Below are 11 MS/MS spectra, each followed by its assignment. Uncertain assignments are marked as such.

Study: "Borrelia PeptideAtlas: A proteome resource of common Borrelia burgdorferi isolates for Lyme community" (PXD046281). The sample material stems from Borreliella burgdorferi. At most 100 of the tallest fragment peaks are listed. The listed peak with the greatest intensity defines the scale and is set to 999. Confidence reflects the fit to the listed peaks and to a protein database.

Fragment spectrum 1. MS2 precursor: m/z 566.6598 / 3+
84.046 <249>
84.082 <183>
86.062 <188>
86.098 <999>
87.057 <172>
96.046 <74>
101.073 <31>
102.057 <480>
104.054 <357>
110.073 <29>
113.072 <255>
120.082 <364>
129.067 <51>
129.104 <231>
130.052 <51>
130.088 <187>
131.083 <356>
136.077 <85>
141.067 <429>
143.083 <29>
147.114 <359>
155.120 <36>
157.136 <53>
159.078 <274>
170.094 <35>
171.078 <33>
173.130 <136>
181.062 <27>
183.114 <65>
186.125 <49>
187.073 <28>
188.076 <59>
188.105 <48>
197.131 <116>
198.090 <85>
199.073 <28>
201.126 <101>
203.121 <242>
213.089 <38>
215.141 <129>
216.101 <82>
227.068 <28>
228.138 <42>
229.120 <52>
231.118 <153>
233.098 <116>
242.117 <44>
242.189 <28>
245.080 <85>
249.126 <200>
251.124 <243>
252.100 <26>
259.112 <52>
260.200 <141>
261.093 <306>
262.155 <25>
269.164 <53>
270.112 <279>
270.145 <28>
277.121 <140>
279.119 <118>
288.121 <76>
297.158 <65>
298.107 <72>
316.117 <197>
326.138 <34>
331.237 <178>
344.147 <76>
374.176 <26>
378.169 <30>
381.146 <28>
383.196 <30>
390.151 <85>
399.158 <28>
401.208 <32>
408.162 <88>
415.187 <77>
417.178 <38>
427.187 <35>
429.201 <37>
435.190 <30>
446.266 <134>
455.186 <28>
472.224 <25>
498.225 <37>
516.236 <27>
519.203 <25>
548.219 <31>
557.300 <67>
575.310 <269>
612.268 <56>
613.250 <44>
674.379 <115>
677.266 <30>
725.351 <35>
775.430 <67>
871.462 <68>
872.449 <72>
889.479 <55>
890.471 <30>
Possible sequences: no confident match

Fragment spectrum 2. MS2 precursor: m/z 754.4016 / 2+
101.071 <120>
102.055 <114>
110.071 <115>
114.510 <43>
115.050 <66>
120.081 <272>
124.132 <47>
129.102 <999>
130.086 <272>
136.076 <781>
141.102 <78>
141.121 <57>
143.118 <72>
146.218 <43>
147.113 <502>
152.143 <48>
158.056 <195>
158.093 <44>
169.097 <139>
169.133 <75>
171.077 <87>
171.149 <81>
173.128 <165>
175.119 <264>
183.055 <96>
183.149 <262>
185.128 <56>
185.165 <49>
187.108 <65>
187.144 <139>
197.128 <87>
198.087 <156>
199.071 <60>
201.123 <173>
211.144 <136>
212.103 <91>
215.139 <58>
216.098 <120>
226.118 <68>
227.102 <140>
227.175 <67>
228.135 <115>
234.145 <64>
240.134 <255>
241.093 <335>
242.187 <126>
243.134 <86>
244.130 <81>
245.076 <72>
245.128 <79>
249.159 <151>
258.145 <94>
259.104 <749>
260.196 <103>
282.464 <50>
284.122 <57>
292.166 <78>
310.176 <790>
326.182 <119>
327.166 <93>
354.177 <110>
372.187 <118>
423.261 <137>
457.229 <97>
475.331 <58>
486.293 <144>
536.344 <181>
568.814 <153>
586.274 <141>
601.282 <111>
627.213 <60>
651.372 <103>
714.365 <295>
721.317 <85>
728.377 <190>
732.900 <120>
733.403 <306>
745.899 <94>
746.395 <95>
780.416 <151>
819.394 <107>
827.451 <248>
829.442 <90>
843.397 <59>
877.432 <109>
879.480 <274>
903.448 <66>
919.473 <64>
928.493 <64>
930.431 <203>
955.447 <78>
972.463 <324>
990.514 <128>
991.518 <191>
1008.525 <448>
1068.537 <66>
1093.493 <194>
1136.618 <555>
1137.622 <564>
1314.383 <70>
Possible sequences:
1. [Acetyl]-N[Deamidated]TIKEVEDLLYK | 99%
Peak identities:
129.102  y1-18
310.176  y2
136.076  Imm-Y
1137.622  y9 isotope
1136.618  y9
147.113  y1
1008.525  y8
879.480  y7
130.086  y1-17
728.377  b6
536.344  y4
568.814  y9^2+
780.416  y6
423.261  y3
990.514  y8-18
102.055  Imm-E
651.372  y5
457.229  internal VEDL
292.166  y2-18

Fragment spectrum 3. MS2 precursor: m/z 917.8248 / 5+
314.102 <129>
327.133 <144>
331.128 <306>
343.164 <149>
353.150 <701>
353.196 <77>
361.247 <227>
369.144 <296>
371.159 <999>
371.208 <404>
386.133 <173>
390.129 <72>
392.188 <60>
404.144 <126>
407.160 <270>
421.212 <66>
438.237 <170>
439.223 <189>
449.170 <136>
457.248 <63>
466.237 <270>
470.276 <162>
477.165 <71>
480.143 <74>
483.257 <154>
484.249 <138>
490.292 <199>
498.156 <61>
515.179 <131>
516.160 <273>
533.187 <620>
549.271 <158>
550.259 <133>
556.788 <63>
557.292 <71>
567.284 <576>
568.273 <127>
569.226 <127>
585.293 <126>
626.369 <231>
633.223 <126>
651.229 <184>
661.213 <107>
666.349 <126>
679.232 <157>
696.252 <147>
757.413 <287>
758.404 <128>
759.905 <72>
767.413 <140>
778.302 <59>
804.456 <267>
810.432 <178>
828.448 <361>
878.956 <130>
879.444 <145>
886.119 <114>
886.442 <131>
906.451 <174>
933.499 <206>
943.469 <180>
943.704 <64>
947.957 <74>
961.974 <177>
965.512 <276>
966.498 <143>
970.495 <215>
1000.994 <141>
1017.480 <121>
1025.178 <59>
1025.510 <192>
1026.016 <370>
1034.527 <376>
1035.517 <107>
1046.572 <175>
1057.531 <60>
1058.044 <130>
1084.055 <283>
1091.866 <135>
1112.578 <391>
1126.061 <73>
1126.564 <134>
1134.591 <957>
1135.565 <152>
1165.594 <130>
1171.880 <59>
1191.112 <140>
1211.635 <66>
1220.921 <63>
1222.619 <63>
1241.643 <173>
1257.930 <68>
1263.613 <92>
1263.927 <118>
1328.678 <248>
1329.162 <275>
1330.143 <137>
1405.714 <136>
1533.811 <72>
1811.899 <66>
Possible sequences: no confident match

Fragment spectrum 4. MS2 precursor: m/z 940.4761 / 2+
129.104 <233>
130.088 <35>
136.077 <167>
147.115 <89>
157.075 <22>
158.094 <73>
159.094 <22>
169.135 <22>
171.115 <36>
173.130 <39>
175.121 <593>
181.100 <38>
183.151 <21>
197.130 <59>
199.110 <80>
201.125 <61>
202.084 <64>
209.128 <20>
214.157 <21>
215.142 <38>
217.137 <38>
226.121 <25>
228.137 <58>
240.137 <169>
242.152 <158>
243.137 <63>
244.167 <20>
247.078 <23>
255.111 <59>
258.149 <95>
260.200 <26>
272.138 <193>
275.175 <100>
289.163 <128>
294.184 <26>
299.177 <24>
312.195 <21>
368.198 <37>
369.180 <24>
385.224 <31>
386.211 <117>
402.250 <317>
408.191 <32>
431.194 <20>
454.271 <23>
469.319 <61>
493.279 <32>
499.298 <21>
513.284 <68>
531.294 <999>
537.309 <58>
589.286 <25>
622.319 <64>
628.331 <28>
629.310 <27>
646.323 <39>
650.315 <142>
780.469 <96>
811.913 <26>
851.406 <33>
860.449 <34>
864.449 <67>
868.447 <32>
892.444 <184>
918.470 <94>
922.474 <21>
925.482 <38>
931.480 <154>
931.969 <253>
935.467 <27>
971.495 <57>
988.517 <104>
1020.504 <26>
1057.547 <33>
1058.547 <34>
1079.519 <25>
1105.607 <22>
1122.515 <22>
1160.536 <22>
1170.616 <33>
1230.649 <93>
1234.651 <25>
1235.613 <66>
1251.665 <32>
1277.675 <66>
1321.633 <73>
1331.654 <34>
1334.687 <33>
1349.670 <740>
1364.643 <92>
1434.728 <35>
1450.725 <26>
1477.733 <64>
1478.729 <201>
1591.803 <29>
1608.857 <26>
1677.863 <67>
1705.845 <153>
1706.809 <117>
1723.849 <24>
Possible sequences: no confident match

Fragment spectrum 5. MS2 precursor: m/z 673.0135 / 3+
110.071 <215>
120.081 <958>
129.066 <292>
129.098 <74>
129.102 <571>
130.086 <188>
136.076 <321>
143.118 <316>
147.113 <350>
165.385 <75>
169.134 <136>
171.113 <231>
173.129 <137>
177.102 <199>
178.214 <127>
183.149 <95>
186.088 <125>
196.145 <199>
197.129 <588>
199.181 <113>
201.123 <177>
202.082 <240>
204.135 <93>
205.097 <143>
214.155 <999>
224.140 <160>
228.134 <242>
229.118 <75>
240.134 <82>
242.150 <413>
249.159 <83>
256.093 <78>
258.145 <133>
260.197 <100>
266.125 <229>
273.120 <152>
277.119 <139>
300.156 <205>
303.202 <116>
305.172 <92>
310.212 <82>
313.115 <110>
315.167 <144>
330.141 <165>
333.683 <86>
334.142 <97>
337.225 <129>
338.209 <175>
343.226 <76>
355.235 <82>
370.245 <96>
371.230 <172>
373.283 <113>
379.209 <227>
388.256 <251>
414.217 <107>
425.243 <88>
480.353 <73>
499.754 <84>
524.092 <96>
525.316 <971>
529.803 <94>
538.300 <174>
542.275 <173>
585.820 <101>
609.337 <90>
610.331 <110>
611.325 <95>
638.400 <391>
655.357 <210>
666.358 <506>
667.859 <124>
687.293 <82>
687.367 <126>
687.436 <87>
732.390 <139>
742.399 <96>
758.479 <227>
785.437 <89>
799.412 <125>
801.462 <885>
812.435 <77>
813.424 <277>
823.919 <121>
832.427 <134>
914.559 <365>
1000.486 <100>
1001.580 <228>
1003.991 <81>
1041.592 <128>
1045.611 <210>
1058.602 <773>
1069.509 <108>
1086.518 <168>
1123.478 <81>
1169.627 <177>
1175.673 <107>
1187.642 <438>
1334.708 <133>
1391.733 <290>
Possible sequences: not identified

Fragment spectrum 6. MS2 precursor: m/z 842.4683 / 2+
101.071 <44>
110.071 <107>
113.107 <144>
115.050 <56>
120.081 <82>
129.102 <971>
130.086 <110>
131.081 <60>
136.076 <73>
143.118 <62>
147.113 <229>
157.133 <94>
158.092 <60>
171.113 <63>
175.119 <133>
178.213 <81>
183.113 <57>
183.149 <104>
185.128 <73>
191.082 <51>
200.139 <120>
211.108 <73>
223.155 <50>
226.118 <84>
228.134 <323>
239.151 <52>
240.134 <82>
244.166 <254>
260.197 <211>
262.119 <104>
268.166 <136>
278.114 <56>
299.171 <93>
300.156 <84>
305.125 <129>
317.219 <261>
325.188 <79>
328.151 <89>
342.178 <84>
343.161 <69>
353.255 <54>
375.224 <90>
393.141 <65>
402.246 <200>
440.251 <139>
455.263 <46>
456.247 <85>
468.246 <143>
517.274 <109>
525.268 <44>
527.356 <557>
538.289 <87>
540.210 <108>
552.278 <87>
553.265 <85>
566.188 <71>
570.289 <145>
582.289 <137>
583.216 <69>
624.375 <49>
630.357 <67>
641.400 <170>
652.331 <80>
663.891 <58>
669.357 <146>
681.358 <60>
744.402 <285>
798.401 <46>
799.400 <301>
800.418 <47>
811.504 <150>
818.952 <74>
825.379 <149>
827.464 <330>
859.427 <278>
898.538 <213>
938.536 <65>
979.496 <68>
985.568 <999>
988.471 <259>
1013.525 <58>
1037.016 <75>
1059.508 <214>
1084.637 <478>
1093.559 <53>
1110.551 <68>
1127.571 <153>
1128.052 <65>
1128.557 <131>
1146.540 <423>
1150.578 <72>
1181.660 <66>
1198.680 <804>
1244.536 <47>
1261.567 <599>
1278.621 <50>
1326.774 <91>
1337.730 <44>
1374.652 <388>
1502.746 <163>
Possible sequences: unidentified

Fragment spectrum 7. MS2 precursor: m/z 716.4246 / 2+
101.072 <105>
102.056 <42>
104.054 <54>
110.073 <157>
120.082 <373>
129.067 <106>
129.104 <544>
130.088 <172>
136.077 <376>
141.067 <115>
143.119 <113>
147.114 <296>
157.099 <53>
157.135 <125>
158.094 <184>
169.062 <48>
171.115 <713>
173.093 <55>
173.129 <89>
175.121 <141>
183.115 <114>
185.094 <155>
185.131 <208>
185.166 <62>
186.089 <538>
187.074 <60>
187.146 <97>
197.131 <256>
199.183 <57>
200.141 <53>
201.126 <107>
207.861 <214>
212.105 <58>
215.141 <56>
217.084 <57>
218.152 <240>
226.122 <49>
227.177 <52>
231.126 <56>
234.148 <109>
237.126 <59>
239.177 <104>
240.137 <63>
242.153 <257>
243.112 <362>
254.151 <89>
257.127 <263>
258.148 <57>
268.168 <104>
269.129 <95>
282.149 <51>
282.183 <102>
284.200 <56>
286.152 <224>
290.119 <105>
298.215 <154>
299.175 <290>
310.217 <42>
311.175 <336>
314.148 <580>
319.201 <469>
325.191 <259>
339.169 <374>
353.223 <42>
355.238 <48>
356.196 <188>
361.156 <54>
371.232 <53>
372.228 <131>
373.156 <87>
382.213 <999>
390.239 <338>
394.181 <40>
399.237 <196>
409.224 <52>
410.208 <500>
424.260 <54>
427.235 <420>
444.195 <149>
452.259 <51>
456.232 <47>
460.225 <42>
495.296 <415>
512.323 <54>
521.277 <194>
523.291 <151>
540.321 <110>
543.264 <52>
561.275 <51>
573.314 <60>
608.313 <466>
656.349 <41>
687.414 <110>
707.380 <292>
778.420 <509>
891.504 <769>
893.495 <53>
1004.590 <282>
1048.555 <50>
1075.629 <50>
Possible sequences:
1. [Acetyl]-KEKLLANIDFAK | 98%
Peak identities:
891.504  y8
171.115  b1
129.104  y1-18
778.420  y7
120.082  Imm-F
147.114  y1
707.380  y6
299.175  internal LAN
1004.590  y9
218.152  y2
130.088  y1-17
298.215  internal LLA
143.119  a1
201.126  y2-17
200.141  y2-18
371.232  internal EKL
282.149  b2-18
102.056  Imm-E
353.223  internal EKL-18

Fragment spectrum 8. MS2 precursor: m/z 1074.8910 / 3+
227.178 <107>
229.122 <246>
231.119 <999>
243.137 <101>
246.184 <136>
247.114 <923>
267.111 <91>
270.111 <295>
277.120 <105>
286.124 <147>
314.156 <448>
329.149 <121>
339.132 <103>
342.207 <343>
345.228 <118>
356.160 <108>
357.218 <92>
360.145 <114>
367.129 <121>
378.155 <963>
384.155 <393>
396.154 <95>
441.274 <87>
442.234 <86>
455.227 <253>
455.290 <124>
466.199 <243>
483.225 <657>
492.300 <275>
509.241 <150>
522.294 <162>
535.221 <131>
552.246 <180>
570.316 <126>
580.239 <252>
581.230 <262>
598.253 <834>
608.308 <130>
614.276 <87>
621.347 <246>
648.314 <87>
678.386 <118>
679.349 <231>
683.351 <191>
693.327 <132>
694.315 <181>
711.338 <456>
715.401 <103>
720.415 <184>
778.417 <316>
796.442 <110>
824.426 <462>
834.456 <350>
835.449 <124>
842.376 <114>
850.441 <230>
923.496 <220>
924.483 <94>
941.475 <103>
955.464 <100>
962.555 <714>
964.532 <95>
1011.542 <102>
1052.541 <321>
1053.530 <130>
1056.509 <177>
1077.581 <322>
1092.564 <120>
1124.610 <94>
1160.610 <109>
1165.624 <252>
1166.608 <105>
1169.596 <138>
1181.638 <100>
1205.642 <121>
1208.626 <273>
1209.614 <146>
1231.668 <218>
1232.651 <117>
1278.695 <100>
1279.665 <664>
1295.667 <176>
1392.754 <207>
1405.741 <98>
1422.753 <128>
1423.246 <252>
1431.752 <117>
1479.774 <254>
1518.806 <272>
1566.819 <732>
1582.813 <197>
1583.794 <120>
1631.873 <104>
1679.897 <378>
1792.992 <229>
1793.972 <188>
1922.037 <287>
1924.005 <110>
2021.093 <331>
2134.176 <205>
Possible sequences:
1. M[Oxidation]VMPGDNVDIIVELISSIAMDKNVEFAVR selected as M+1 | 55%
2. MVM[Oxidation]PGDNVDIIVELISSIAMDKNVEFAVR selected as M+1 | 40%
The peaks do not settle the modification site.
Peak identities (top candidate):
378.155  b3
247.114  b2
598.253  internal PGDNVD
1566.819  y14
962.555  y8
1279.665  y11
483.225  internal PGDNV
314.156  b3-64
384.155  internal PGDN
1679.897  y15
834.456  y7
342.207  internal DII
2021.093  y18
1077.581  y9
270.111  internal PGD
1922.037  y17
492.300  y4
1208.626  y10
1479.774  y13
1423.246  y26^2+ isotope
621.347  y5
1792.992  y16
1392.754  y12
2134.176  y19
1793.972  y16 isotope
720.415  y6
286.124  internal MPG
1209.614  y10 isotope
1422.753  y26^2+
455.290  internal IIVE
835.449  y7 isotope
329.149  internal DNV
345.228  y3
842.376  b8-18
360.145  b3-18
1181.638  y21^2+
441.274  internal VDII
442.234  internal NVDI

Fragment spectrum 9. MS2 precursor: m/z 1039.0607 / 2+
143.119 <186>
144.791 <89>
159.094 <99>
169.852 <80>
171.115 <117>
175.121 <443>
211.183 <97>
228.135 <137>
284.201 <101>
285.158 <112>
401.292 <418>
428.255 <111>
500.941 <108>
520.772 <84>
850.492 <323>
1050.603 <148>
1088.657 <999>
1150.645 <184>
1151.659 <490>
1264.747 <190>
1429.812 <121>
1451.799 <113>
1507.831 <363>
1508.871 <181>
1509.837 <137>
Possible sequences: not identified

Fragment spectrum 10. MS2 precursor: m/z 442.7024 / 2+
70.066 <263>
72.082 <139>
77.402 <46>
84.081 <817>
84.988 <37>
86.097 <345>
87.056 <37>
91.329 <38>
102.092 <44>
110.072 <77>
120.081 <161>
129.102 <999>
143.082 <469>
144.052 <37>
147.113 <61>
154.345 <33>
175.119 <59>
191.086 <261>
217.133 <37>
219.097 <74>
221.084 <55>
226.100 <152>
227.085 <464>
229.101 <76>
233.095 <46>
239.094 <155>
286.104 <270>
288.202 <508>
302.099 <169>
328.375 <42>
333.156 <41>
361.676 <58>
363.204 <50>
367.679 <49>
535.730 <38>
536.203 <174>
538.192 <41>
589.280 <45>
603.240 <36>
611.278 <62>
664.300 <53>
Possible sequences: no confident match

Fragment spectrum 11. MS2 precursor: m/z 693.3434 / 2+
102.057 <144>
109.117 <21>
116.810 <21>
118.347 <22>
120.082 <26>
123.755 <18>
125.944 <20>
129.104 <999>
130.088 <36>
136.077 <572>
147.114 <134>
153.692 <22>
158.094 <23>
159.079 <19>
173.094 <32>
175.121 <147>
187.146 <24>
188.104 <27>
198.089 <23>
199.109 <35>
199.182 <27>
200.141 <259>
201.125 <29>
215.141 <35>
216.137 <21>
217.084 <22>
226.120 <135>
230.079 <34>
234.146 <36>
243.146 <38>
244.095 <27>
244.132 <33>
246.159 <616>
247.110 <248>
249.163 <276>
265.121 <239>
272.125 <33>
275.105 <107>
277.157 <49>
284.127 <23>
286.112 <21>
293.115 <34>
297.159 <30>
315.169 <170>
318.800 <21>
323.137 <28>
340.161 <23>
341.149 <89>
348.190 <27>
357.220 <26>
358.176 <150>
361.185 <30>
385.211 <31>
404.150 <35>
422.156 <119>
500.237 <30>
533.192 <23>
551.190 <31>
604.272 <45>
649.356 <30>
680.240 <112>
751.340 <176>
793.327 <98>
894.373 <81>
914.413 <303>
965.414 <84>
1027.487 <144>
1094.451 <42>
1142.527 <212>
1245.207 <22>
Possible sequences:
1. [Acetyl]-AKDIYFNEDAR selected as M+2 | 99%
Peak identities:
246.159  y2
136.077  Imm-Y
914.413  y7
1142.527  y9
751.340  y6
175.121  y1
102.057  Imm-E
1027.487  y8
604.272  y5
361.185  y3
120.082  Imm-F
357.220  internal KDI
158.094  y1-17
340.161  b3-17